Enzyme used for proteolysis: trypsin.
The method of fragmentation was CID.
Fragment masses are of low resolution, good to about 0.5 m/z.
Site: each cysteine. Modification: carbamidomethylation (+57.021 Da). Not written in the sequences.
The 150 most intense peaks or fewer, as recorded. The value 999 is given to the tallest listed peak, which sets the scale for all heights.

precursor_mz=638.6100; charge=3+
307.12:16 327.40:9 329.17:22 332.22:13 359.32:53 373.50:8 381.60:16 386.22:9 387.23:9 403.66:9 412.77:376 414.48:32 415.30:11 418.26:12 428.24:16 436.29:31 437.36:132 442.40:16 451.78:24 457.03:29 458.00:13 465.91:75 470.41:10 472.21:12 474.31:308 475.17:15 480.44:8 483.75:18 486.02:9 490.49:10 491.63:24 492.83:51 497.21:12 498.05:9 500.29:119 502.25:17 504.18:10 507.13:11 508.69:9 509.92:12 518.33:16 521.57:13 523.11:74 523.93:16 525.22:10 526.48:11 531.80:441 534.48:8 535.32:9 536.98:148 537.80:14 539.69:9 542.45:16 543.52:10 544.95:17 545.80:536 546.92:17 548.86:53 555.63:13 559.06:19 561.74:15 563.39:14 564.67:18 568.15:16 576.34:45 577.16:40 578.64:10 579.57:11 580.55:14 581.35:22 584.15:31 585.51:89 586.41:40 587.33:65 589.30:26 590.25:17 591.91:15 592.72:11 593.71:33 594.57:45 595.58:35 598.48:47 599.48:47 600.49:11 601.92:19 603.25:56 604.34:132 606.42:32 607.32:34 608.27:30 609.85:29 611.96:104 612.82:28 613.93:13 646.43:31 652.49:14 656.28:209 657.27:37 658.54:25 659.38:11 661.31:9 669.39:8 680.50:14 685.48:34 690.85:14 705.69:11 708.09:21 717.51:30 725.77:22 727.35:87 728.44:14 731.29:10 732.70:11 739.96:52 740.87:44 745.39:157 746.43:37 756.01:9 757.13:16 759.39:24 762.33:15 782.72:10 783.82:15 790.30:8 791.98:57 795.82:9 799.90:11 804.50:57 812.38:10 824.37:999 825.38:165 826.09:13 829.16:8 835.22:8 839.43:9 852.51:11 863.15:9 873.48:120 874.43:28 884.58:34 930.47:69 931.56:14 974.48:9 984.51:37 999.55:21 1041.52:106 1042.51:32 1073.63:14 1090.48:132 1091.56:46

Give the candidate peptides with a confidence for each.
1. PPHPCGVQGCPAGYECK, 0.99

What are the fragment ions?
824.37 y7, 545.80 b10(2+), 412.77 y7(2+), 656.28 y5, 825.38 y7 isotope, 745.39 b7, 536.98 b10-H2O(2+), 1090.48 b10, 437.36 b8(2+), 873.48 b8, 1041.52 y9, 585.51 y10(2+) or b11-H2O(2+), 727.35 y6, 930.47 b9, 791.98 y14(2+), 804.50 b15(2+), 739.96 b14(2+), 492.83 y8(2+), 1091.56 b10 isotope, 984.51 y8, 746.43 b7 isotope, 657.27 y5 isotope, 1042.51 y9 isotope, 646.43 b6, 436.29 y3, 874.43 b8 isotope, 589.30 b5, 931.56 b9 isotope, 728.44 y6 isotope

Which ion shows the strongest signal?
mz=824.37; ion=y7; description=the last 7 residues (PAGYECK), charge 1+

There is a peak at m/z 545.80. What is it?
For m/z 545.80, the assignment is b10(2+): the first 10 residues (PPHPCGVQGC), charge 2+.

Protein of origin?
Voltage-dependent R-type calcium channel subunit alpha-1E (Cacna1e, Q61290, Mus musculus), residues 265 to 281; the same sequence is also encoded elsewhere (other genes: 1).

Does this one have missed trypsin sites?
The peptide contains none.